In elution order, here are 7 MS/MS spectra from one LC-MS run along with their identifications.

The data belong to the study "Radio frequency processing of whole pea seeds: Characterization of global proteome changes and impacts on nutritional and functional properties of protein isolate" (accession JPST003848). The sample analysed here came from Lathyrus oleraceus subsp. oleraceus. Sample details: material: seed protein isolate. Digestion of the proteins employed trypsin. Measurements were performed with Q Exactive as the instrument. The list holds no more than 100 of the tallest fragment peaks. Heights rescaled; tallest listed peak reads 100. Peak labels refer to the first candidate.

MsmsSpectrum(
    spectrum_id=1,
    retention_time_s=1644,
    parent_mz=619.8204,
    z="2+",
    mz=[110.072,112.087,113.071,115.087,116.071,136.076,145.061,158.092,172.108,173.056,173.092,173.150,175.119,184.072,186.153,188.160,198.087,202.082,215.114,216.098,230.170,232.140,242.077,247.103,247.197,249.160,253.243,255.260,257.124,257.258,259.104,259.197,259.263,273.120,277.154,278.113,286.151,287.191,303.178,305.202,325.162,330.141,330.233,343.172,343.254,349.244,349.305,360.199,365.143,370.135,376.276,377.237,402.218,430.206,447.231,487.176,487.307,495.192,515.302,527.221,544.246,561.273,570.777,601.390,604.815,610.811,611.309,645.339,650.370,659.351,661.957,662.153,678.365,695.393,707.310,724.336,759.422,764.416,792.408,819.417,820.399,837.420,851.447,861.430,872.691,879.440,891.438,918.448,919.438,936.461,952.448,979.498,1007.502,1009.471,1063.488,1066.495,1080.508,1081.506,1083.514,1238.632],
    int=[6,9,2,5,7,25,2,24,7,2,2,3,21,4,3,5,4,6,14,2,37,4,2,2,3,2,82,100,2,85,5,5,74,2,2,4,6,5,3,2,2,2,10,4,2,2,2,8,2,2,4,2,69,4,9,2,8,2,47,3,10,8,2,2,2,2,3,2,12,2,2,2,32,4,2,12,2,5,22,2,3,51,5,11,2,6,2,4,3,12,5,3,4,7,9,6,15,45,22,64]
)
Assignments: y1+ = 175.119, y2+ = 232.140, y3+ = 303.178, y4+ = 360.199, y5+ = 447.231, y6+ = 561.273, y7+ = 724.336, y8+ = 837.420, y9+ = 952.448, b1+ = 287.191, b2+ = 402.218, b3+ = 515.302, b4+ = 678.365, b5+ = 792.408, b6+ = 879.440, b7+ = 936.461, b8+ = 1007.502, y1-NH3+ = 158.092, y2-NH3+ = 215.114, y3-NH3+ = 286.151, y4-NH3+ = 343.172, y5-NH3+ = 430.206, y6-NH3+ = 544.246, y7-NH3+ = 707.310, y8-H2O+ = 819.417, y8-NH3+ = 820.399, b6-H2O+ = 861.430, b7-H2O+ = 918.448, b7-NH3+ = 919.438, a1+ = 259.197, a3+ = 487.307, a4+ = 650.370, a5+ = 764.416, a6+ = 851.447, a8+ = 979.498, precursor-H2O++ = 610.811, precursor-NH3++ = 611.309, precursor+ = 1238.632, int(SGA-H2O) = 198.087, int(SGA) = 216.098, int(NSG) = 259.104, int(SGAG) = 273.120, int(NSGA) = 330.141, int(YNS) = 365.143, Imm-R-NH3 = 112.087, Imm-Y = 136.076, intact tag = 230.170
Proposed peptide: (tmt)-GDLYNSGAGR
Reliability: high
Not ruled out: none
PTMs: a TMT 6/10/11-plex tag on the N-terminus
Error: +0.7 ppm

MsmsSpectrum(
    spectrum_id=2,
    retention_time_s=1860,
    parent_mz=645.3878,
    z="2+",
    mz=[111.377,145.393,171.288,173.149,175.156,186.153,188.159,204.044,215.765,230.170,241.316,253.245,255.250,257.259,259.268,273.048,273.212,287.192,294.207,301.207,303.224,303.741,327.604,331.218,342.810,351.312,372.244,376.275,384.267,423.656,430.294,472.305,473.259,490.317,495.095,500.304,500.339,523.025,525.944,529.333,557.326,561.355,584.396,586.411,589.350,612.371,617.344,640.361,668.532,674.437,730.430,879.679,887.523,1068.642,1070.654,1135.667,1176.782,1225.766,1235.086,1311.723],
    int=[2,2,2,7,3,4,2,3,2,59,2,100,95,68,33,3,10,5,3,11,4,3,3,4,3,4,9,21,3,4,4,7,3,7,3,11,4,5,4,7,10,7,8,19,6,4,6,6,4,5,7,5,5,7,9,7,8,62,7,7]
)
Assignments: y1+ = 376.275, y3+ = 586.411, b1+ = 301.207, b2+ = 372.244, b3+ = 500.304, b4+ = 557.326, b5-CH4SO+ = 640.361, a1+ = 273.212, a3+ = 472.305, a4+ = 529.333, intact tag = 230.170
Proposed peptide: (tmt)-AAQGM(ox)PLK(tmt)
Reliability: fairly high
Not ruled out: none
PTMs: a TMT 6/10/11-plex tag on the N-terminus, oxidation on M5 and a TMT 6/10/11-plex tag on K8
Error: +2.4 ppm

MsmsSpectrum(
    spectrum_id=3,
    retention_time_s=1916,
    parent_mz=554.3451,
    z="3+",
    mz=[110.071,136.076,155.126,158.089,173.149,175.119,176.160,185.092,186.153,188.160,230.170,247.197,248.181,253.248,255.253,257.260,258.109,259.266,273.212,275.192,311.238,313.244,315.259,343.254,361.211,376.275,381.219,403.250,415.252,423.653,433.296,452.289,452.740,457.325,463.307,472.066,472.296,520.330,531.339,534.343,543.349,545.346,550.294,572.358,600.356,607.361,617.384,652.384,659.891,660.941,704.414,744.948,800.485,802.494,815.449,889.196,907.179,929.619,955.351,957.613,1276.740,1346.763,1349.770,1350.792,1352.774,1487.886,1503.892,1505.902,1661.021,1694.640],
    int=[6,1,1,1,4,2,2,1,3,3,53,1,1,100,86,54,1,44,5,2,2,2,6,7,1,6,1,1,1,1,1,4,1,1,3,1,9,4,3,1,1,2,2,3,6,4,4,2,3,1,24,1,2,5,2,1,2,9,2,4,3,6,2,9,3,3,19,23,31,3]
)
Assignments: y1+ = 376.275, y2+ = 463.307, y3+ = 520.330, y4+ = 607.361, y5+ = 704.414, y6++ = 531.339, y8++ = 659.891, b1+ = 343.254, b2+ = 472.296, b3+ = 600.356, b4+ = 957.613, a1+ = 315.259, a3+ = 572.358, a4+ = 929.619, precursor+ = 1661.021, intact tag = 230.170
Proposed peptide: (tmt)-LEQK(tmt)PSGSK(tmt)
Reliability: fairly high
Not ruled out: none
PTMs: a TMT 6/10/11-plex tag on the N-terminus, a TMT 6/10/11-plex tag on K4 and a TMT 6/10/11-plex tag on K9
Error: +0.4 ppm

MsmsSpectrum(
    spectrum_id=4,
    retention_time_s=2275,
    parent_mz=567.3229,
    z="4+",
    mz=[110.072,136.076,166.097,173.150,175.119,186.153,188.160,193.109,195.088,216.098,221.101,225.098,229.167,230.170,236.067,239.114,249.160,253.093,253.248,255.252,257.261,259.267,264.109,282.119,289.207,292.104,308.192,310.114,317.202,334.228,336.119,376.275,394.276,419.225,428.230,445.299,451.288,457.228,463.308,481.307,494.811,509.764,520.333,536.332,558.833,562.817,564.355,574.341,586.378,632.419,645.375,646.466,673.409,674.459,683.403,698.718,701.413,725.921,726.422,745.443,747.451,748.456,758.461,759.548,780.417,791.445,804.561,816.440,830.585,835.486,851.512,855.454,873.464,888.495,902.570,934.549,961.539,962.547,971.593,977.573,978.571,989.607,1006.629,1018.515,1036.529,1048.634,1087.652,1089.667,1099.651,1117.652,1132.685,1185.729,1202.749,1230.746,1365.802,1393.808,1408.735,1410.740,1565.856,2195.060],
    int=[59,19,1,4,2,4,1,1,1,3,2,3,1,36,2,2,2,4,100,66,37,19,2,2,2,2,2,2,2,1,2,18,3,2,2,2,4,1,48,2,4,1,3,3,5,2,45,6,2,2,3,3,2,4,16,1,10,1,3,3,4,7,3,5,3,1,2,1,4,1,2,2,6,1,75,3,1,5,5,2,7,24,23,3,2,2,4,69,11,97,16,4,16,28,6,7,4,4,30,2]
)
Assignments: y1+ = 376.275, y2+ = 463.308, y3+ = 564.355, y4+ = 701.413, y5+ = 816.440, y6+ = 873.464, y7+ = 1036.529, b1+ = 317.202, b2+ = 674.459, b3++ = 394.276, b4+ = 902.570, b5+ = 989.607, b6+ = 1117.652, b7+ = 1230.746, b8+ = 1393.808, b9++ = 725.921, b10+ = 1565.856, y2-H2O+ = 445.299, y4-H2O+ = 683.403, y6-H2O+ = 855.454, y6-H2O++ = 428.230, y7-H2O+ = 1018.515, y7-H2O++ = 509.764, b5-H2O+ = 971.593, b6-H2O+ = 1099.651, a1+ = 289.207, a2+ = 646.466, a3+ = 759.548, a6+ = 1089.667, a7+ = 1202.749, precursor-H2O++++ = 562.817, int(SQ) = 216.098, int(HT-H2O) = 221.101, int(DH-CO) = 225.098, int(HT) = 239.114, int(DH) = 253.093, int(GDH) = 310.114, int(YGD) = 336.119, int(K(tmt)LD) = 586.378, int(K(tmt)LDS) = 673.409, Imm-H = 110.072, Imm-Y = 136.076, intact tag = 230.170
Proposed peptide: (tmt)-SK(tmt)LDSQIYGDHTSK(tmt)
Reliability: high
Not ruled out: none
PTMs: a TMT 6/10/11-plex tag on the N-terminus, a TMT 6/10/11-plex tag on K2 and a TMT 6/10/11-plex tag on K14
Error: +2.3 ppm

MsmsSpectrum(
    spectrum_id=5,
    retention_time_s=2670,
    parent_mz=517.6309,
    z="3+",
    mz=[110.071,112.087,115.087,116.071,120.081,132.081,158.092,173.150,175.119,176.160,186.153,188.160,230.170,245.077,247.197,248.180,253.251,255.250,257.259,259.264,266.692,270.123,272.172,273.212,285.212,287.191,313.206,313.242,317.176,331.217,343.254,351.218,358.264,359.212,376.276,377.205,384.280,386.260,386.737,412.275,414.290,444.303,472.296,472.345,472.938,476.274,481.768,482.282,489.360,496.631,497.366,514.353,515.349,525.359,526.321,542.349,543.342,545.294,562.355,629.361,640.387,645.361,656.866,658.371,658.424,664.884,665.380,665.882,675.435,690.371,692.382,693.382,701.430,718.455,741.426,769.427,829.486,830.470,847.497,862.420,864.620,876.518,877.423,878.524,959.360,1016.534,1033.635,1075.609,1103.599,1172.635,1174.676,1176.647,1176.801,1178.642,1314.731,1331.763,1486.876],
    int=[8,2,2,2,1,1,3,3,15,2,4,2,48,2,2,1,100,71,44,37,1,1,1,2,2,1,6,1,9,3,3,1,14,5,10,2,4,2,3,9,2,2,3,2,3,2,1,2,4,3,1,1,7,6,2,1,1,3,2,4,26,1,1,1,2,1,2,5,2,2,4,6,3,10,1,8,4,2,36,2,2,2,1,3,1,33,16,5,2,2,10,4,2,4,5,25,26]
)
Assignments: y1+ = 175.119, y2++ = 266.692, y3+ = 718.455, y4+ = 847.497, y5++ = 481.768, y6+ = 1075.609, y7+ = 1174.676, b1+ = 377.205, b2+ = 476.274, y1-NH3+ = 158.092, y2-NH3+ = 515.349, y3-NH3+ = 701.430, y3-NH3++ = 351.218, y4-H2O+ = 829.486, y4-NH3+ = 830.470, b2-CH4SO+ = 412.275, b3-CH4SO+ = 525.359, b4-CH4SO+ = 640.387, b5-CH4SO+ = 769.427, Imm-R-NH3 = 112.087, intact tag = 230.170
Proposed peptide: (tmt)-M(ox)VLDEWK(tmt)R
Reliability: fairly high
Not ruled out: none
PTMs: a TMT 6/10/11-plex tag on the N-terminus, oxidation on M1 and a TMT 6/10/11-plex tag on K7
Error: +1.1 ppm

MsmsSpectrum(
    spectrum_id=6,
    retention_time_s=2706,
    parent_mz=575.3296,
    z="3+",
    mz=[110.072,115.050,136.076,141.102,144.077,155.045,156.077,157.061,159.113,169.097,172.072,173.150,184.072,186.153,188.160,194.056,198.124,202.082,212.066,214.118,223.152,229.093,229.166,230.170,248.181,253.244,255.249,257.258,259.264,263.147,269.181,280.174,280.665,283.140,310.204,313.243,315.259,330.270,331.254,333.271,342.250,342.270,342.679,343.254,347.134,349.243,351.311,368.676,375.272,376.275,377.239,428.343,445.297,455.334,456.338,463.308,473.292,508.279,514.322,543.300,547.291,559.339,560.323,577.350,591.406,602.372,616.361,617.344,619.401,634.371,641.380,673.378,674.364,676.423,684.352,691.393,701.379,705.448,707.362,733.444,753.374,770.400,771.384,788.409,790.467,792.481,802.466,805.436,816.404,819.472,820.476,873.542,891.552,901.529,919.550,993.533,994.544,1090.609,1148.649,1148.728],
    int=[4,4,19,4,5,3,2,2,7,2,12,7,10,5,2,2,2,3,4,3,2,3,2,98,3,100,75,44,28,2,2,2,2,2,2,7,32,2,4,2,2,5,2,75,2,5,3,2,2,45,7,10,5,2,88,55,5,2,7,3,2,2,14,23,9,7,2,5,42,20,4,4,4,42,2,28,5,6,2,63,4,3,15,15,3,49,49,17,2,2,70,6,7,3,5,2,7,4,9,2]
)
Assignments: y1+ = 376.275, y2+ = 463.308, y3+ = 577.350, y4+ = 634.371, y5+ = 691.393, y6+ = 805.436, b1+ = 343.254, b2+ = 456.338, b3+ = 619.401, b4+ = 676.423, b5+ = 733.444, b6+ = 820.476, b7+ = 919.550, b9+ = 1090.609, y2-H2O+ = 445.297, y2-H2O++ = 223.152, y3-H2O+ = 559.339, y3-NH3+ = 560.323, y3-H2O++ = 280.174, y3-NH3++ = 280.665, y4-H2O+ = 616.361, y4-NH3+ = 617.344, y5-H2O+ = 673.378, y5-NH3+ = 674.364, y6-NH3+ = 788.409, b6-H2O+ = 802.466, b7-H2O+ = 901.529, a1+ = 315.259, a2+ = 428.343, a3+ = 591.406, a5+ = 705.448, a6+ = 792.481, a7+ = 891.552, int(GG) = 115.050, int(NG-CO) = 144.077, int(NG) = 172.072, int(NS-H2O) = 184.072, int(NS) = 202.082, int(VN) = 214.118, int(NGG) = 229.093, Imm-Y = 136.076, intact tag = 230.170
Proposed peptide: (tmt)-IIYGGSVNGGNSK(tmt)
Reliability: high
Not ruled out: none
PTMs: a TMT 6/10/11-plex tag on the N-terminus and a TMT 6/10/11-plex tag on K13
Error: -0.0 ppm

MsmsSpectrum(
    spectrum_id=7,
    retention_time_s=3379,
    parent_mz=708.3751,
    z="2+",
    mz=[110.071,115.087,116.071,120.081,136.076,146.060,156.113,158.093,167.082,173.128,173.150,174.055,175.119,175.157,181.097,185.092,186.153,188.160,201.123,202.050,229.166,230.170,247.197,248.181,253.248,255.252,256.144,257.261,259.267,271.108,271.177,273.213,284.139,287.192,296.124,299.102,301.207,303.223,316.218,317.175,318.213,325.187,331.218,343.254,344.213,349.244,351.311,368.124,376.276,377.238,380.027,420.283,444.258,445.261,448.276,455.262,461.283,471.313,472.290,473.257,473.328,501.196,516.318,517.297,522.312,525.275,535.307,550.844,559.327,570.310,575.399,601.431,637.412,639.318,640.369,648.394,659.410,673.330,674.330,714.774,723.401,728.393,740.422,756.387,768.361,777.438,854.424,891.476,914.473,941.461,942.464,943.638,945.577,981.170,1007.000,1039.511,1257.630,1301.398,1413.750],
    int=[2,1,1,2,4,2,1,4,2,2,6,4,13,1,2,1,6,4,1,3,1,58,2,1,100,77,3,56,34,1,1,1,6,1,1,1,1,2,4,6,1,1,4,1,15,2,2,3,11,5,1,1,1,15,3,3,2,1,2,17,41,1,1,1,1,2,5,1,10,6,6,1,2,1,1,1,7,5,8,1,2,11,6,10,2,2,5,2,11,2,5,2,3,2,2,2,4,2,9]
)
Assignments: y1+ = 376.276, y2+ = 525.275, y3+ = 639.318, y4+ = 768.361, y7+ = 1039.511, b1+ = 377.238, b2+ = 448.276, b3+ = 535.307, b4+ = 648.394, b5+ = 777.438, b6+ = 891.476, b3-H2O+ = 517.297, a1+ = 349.244, a2+ = 420.283, Imm-F = 120.081, intact tag = 230.170
Proposed peptide: [+229.1629]-FASIENC[+45.9877]K[+229.1629]
Reliability: fairly high
Not ruled out: none
Looks chimeric with: (tmt)-NEPWWPK(tmt) [z=2] - b2+ = 473.257, y2+ = 473.328, b3+ = 570.310, y3+ = 659.410, b4+ = 756.387, b5+ = 942.464